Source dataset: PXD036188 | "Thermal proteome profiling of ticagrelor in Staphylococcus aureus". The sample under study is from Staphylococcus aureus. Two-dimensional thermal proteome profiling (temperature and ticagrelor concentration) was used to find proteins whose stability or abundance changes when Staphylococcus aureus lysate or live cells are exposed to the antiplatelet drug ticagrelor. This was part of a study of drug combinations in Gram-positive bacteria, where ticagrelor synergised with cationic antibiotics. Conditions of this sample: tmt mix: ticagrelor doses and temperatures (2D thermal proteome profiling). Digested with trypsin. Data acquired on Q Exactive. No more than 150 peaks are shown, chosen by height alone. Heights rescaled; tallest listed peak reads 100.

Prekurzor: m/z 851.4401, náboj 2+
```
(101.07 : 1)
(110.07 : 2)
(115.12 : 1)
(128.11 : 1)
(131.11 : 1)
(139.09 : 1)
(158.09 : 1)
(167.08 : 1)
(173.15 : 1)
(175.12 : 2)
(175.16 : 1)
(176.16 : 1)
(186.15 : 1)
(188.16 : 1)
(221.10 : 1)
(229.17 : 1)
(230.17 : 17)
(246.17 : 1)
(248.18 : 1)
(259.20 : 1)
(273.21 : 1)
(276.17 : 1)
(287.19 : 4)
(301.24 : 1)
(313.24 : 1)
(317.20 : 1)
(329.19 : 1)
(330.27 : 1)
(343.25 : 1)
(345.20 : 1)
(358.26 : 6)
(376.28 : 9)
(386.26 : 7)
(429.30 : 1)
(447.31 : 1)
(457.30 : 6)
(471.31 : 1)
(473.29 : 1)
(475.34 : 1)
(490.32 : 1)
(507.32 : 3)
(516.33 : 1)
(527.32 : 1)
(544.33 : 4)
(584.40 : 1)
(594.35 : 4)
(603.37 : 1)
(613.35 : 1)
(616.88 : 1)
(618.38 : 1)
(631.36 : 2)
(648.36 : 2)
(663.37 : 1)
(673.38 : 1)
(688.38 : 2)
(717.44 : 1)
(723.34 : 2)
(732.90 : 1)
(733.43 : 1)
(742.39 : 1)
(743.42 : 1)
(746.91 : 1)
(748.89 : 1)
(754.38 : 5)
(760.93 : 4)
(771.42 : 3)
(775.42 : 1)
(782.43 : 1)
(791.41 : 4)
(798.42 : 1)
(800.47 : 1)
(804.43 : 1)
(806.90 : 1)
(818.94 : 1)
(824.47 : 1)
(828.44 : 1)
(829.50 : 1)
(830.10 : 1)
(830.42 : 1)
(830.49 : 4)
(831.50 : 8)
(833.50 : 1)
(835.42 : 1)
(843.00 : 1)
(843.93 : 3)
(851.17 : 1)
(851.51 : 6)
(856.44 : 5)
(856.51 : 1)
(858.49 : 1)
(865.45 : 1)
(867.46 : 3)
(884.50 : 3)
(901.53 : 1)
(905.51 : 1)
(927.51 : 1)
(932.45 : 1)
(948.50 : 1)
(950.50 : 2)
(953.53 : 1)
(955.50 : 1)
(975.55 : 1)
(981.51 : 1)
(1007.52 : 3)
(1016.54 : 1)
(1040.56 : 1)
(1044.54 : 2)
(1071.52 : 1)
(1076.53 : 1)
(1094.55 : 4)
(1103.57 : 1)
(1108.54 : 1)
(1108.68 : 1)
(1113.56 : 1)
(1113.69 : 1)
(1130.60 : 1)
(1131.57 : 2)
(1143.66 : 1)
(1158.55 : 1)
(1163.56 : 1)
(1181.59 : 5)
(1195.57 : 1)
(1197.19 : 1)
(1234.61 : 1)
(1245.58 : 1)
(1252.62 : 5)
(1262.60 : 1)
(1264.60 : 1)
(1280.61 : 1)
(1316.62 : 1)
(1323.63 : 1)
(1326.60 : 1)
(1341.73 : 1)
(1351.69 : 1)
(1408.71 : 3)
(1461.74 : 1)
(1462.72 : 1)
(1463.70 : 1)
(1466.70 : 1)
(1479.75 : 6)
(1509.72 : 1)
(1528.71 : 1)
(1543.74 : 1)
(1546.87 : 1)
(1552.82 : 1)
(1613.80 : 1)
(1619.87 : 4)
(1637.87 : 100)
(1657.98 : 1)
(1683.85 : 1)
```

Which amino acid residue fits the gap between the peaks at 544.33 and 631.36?
Measured gap 87.03 versus residue mass 87.03: a match to serine (S).

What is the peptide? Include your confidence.
(+229.16)-GVASSGM(+15.99)IC(+57.02)SMK(+229.16) 99%

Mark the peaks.
230.17  tag ion
259.20  a1
287.19  b1
358.26  a2
376.28  y1
386.26  b2
429.30  a3
457.30  b3
507.32  y2
516.33  a4
544.33  b4
594.35  y3
603.37  a5
613.35  b5-H2O
631.36  b5
688.38  b6
754.38  y4
771.42  b7-CH4SO
835.42  b7
867.46  y5
884.50  b8-CH4SO
948.50  b8
950.50  y6-CH4SO
1007.52  y7-CH4SO
1044.54  b9-CH4SO
1071.52  y7
1094.55  y8-CH4SO
1108.54  b9
1131.57  b10-CH4SO
1158.55  y8
1181.59  y9-CH4SO
1195.57  b10
1245.58  y9
1252.62  y10-CH4SO
1262.60  b11-CH4SO
1316.62  y10
1326.60  b11
1351.69  y11-CH4SO

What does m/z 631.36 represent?
m/z: 631.36 | Ion: b5 | Description: the first 5 residues (GVASS), charge 1+

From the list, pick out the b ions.
b1, b2, b3, b4, b5, b6, b7, b8, b9, b10 and b11.

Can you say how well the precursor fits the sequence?
Theoretical m/z 851.4405; mass error -0.5 ppm.